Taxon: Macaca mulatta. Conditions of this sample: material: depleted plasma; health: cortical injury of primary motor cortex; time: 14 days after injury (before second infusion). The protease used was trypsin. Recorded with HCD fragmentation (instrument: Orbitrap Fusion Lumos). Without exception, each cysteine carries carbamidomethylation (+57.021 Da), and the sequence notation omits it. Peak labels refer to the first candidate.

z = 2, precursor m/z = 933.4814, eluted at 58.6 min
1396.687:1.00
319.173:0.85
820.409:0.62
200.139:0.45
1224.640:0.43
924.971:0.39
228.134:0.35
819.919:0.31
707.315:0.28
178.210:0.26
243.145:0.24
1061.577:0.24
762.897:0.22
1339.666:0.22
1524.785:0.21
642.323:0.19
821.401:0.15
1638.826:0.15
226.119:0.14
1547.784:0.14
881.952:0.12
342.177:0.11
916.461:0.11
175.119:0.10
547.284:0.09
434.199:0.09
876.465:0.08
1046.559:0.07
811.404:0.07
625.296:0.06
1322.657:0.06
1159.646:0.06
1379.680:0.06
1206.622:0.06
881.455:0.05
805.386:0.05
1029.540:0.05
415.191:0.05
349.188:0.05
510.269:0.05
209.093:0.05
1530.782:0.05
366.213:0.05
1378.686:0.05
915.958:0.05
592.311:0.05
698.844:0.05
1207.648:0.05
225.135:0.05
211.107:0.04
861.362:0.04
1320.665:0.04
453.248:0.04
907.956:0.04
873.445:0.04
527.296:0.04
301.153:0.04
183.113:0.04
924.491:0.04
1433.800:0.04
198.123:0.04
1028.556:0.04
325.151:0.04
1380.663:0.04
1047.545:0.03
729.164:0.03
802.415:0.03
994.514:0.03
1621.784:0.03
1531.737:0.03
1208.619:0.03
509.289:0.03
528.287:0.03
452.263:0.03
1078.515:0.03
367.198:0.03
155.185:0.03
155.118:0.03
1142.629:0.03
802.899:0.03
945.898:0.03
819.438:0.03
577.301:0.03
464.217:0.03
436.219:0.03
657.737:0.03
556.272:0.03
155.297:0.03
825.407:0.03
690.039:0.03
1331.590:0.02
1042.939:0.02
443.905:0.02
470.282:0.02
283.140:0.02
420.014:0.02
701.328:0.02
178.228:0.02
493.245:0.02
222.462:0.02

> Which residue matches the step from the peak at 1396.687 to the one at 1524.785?
For a gap of 128.098, the match is lysine (K), with residue mass 128.095.

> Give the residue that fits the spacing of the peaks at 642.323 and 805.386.
The peaks are 163.063 apart, matching tyrosine (Y) with residue mass 163.063.

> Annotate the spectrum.
175.119 y1, 319.173 y3, 434.199 y4, 547.284 y5, 707.315 y6, 1061.577 y9, 1224.640 y10, 1339.666 y11, 1396.687 y12, 698.844 y12 2+, 1524.785 y13, 762.897 y13 2+, 1638.826 y14, 819.919 y14 2+, 876.465 y15 2+, 228.134 b2, 342.177 b3, 527.296 b5, 642.323 b6, 805.386 b7, 1046.559 b9, 1159.646 b10, 1547.784 b13, 1206.622 y10-H2O, 1378.686 y12-H2O, 811.404 y14-NH3 2+, 211.107 b2-NH3, 325.151 b3-NH3, 452.263 b4-H2O, 453.248 b4-NH3, 510.269 b5-NH3, 625.296 b6-NH3, 916.461 b8-NH3, 1028.556 b9-H2O, 1029.540 b9-NH3, 1142.629 b10-NH3, 200.139 a2, 924.971 precursor-NH3 2+, 243.145 internal NK, 301.153 internal KGD, 415.191 internal NKGD, 464.217 internal KGDY, 1379.680 y12-H2O iso1

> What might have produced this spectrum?
NLNKGDYKLLCLDGSR
Estimated probability: 99%

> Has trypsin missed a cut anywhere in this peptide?
2 skipped, after K4 and K8.

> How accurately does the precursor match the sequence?
Calculation gives m/z 933.4805, hence an error of +0.9 ppm.

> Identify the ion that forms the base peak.
m/z 1396.687 is y12: the last 12 residues (GDYKLLCLDGSR), charge 1+.